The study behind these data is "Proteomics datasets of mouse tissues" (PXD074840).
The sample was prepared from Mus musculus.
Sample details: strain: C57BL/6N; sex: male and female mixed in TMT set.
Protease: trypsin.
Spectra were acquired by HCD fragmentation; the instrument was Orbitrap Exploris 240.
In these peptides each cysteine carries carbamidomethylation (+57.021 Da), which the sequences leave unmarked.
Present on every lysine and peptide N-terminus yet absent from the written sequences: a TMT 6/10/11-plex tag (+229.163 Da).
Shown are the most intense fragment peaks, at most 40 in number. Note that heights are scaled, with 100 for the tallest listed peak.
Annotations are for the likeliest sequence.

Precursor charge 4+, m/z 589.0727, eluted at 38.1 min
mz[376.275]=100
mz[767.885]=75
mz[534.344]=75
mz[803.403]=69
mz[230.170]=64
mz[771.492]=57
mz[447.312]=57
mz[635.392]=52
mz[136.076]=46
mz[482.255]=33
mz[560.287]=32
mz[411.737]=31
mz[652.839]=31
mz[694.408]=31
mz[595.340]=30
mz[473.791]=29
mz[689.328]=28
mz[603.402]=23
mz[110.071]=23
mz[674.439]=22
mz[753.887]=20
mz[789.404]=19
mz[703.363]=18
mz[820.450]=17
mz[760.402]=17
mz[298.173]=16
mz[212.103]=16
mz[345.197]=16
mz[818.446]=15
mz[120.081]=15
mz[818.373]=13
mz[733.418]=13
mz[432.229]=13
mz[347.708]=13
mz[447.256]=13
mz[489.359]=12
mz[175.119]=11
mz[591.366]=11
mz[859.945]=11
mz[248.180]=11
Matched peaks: 376.28 [y1 +K], 447.31 [y2 +A], 534.34 [y3 +S], 635.39 [y4 +T], 345.20 [b1 +D], 432.23 [b2 +S], 560.29 [b3 +Q], 689.33 [b4 +E], 818.37 [b5 +E], 652.84 [b7(2+) +EK], 703.36 [b8(2+) +T], 767.89 [b9(2+) +E], 803.40 [b10(2+) +A], 859.95 [b11(2+) +L], 230.17 [cleaved tag]
Peptide call: DSQEEEKTEALTSAK
How sure: 0.99
Calculated mass: 2352.2629 Da
Intensity explained: 54%
Bond coverage: 13 of 14